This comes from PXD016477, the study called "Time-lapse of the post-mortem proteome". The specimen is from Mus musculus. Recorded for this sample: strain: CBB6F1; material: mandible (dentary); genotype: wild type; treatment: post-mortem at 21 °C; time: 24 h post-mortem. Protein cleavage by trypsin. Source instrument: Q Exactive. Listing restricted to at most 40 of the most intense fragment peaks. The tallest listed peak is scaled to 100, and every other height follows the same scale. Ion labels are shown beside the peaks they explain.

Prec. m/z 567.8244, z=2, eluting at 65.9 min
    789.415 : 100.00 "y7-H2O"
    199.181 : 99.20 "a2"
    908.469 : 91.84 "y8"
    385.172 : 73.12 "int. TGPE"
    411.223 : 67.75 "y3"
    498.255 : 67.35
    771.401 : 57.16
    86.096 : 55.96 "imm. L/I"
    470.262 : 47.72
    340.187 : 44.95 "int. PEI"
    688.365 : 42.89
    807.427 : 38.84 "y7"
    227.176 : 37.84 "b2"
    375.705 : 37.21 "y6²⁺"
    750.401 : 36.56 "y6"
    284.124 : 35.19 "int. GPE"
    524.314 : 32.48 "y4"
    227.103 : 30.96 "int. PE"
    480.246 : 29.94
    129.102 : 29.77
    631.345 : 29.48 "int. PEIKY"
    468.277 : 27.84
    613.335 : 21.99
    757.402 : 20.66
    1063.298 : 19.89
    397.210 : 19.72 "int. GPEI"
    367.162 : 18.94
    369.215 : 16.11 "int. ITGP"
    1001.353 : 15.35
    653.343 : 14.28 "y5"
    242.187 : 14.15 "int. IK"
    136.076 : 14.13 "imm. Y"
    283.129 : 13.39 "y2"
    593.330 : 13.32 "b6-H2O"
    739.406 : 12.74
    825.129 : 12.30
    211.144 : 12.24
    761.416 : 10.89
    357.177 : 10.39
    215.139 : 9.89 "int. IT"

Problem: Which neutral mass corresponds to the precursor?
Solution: Neutral mass: 1133.634 Da; formula: (m/z − 1.00728) × 2.

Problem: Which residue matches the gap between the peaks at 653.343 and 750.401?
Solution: The two peaks differ by 97.058; this matches proline (P), residue mass 97.053.

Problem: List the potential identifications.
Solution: {"IITGPEIKYT": "99%"}

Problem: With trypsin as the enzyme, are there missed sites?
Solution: Total missed: 1 (after K8).

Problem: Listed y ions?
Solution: y2, y3, y4, y5, y6, y7 and y8.

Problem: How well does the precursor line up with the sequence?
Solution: Calculation gives m/z 567.8239, hence an error of +0.9 ppm.

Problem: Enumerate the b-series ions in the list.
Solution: b2.